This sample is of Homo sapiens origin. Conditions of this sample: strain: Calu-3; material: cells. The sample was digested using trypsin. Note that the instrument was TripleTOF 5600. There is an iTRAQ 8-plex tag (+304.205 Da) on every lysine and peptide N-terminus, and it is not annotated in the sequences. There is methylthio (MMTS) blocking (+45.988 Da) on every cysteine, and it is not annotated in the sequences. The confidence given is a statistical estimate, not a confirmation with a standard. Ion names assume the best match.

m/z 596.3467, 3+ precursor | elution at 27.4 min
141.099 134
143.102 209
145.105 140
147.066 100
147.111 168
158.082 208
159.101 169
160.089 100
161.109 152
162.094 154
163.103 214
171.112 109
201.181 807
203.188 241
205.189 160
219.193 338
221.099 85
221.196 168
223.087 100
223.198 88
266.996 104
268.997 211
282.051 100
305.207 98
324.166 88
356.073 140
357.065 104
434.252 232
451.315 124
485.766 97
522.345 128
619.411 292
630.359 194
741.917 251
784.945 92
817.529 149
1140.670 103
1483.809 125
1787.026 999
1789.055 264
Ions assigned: 451.315 is y1, 522.345 is y2, 619.411 is y3, 1140.670 is y8, 434.252 is b1, 485.766 is b6^2+, 630.359 is b3-NH3, 1787.026 is prec
Potential peptides:
1. EGRPPEPTPAK, very high, 99%
Modified residues: only the fixed ones | Molecular formula: C65[13C]14H131N21[15N]2O23 | Cleavages seen: 6 of 10 | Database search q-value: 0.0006 | Observed mass: 1786.018 Da | Stretches of unproven order: G2-R3, P4-E6, P7-T8